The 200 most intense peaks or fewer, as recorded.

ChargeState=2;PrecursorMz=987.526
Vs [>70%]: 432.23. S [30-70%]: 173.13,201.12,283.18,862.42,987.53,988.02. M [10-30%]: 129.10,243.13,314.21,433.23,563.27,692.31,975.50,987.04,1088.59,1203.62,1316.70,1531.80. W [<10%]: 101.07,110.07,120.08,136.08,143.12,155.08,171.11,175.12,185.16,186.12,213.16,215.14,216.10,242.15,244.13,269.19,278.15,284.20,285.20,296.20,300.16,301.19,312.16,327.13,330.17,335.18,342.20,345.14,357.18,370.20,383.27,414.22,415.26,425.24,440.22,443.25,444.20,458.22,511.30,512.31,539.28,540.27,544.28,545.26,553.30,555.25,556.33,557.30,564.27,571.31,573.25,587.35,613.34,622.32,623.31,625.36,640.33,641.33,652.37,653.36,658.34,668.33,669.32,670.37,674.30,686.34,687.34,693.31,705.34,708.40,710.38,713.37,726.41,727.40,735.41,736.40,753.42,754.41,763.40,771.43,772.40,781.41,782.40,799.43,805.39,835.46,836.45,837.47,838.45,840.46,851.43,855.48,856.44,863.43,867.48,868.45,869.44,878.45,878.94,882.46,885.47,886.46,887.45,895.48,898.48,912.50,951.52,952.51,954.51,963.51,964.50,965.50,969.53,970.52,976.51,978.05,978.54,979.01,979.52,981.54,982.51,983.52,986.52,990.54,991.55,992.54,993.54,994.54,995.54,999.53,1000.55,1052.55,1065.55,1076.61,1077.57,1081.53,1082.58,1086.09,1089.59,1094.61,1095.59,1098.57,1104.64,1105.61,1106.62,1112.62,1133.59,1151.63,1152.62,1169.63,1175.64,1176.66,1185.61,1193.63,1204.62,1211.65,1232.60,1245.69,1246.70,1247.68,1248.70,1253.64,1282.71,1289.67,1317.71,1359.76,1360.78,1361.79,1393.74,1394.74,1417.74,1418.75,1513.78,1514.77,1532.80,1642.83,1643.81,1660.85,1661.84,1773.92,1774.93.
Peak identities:
* 278.15 = y2
* 335.18 = y3
* 432.23 = y4
* 563.27 = y5
* 692.31 = y6
* 805.39 = y7
* 862.42 = y8
* 975.50 = y9
* 1088.59 = y10
* 1203.62 = y11
* 1316.70 = y12
* 1417.74 = y13
* 1531.80 = y14
* 1660.85 = y15
* 1773.92 = y16
* 201.12 = b2
* 314.21 = b3
* 443.25 = b4
* 557.30 = b5
* 658.34 = b6
* 771.43 = b7
* 886.46 = b8
* 999.53 = b9
* 1112.62 = b10
* 414.22 = y4-H2O
* 674.30 = y6-H2O
* 1185.61 = y11-H2O
* 1513.78 = y14-H2O
* 1514.77 = y14-NH3
* 1642.83 = y15-H2O
* 1643.81 = y15-NH3
* 296.20 = b3-H2O
* 425.24 = b4-H2O
* 539.28 = b5-H2O
* 540.27 = b5-NH3
* 640.33 = b6-H2O
* 753.42 = b7-H2O
* 868.45 = b8-H2O
* 981.54 = b9-H2O
* 982.51 = b9-NH3
* 1094.61 = b10-H2O
* 1151.63 = b11-H2O
* 1152.62 = b11-NH3
* 1394.74 = b13-NH3
* 173.13 = a2
* 415.26 = a4
* 979.01 = p-NH3^2
* 987.53 = p^2
* 143.12 = int(LG-CO)
* 155.08 = int(PG)
* 171.11 = int(LG)
* 185.16 = int(VL-CO)
* 186.12 = int(GK)
* 213.16 = int(VL)
* 215.14 = int(TL)
* 216.10 = int(NT)
* 243.13 = int(LE)
* 283.18 = int(PGK)
* 284.20 = int(LLG)
* 300.16 = int(GIE)
* 312.16 = int(TLD-H2O)
* 327.13 = int(ENT-H2O)
* 330.17 = int(TLD)
* 342.20 = int(VLE)
* 345.14 = int(ENT)
* 357.18 = int(LEN)
* 458.22 = int(LENT)
* 285.20 = int(LLG) iso1
* 433.23 = y4 iso1
* 564.27 = y5 iso1
* 693.31 = y6 iso1
* 863.43 = y8 iso1
* 887.45 = b8 iso1
* 976.51 = y9 iso1
* 979.52 = p-NH3^2 iso1
* 983.52 = b9-NH3 iso1
* 1089.59 = y10 iso1
* 1204.62 = y11 iso1
* 1317.71 = y12 iso1
* 1418.75 = y13 iso1
* 1532.80 = y14 iso1
* 1661.84 = y15 iso1
* 1774.93 = y16 iso1
Hits:
1) TVLENTLDLLGIEMPGKM (99%)
Calculated mass: 1973.0213 Da
Bond coverage: 15 of 17
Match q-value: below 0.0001
From protein: Arginine--tRNA ligase (argS, Q6LYG5)
Protein's organism: Methanococcus maripaludis
Residues whose order the peaks leave open: T1-V2, K17-M18

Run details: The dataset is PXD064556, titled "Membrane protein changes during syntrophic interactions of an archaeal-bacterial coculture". Species in the dataset: Nitratidesulfovibrio vulgaris str. Hildenborough and Methanococcus maripaludis S2. Recorded for this sample: material: whole cells; medium: CCMA medium, anaerobic, 37 °C; time: stationary phase. Protein digestion was performed with trypsin. Fragmentation was carried out by HCD, with Orbitrap Exploris 480 as the instrument.